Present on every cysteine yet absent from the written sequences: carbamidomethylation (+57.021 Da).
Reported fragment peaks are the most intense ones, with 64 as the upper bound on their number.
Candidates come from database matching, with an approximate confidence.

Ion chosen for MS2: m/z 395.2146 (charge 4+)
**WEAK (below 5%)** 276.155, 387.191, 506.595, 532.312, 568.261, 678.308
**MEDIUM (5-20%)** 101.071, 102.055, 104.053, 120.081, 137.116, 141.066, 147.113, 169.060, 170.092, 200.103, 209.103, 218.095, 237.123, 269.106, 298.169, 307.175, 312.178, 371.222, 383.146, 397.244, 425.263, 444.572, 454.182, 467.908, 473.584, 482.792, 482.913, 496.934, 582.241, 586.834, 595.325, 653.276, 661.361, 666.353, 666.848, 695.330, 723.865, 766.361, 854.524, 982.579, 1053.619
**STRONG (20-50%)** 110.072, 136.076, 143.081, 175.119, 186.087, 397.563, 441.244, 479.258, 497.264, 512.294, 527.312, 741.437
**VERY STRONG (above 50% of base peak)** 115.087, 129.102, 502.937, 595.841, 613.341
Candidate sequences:
- AANMHAQIKTSLHR (confidence 99%)
PTMs: none
Monoisotopic mass: 1576.8256 Da
Backbone bonds with an ion: 13 of 13
Taxon: Homo sapiens
Observed mass: 1576.829 Da
Assignments:
- immonium Q, 101.071
- immonium M, 104.053
- immonium H, 110.072
- a2, 115.087
- b2, 143.081
- y1, 175.119
- internal AN, 186.087
- internal AQ, 200.103
- internal HA, 209.103
- internal MH, 269.106
- y5-18^2, 298.169
- y5^2, 307.175
- y2, 312.178
- y6^2, 371.222
- y10^3, 397.563
- y3, 425.263
- y11^3, 441.244
- y12^3, 479.258
- y8-18^2, 482.792
- y13^3, 502.937
- y4, 512.294
- y9^2, 527.312
- y10-18^2, 586.834
- y10^2, 595.841
- y5, 613.341
- y11^2, 661.361
- y6, 741.437
- y7, 854.524
- y8, 982.579
- y9, 1053.619

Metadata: Source organism: Homo sapiens. Conditions of this sample: material: prostate tissue (FFPE radical prostatectomy); extract: whole cell protein extract, SAX fractionated; method: Super-SILAC spike-in reference, Q Exactive. The peptides result from digestion with trypsin. Precursors were fragmented using HCD.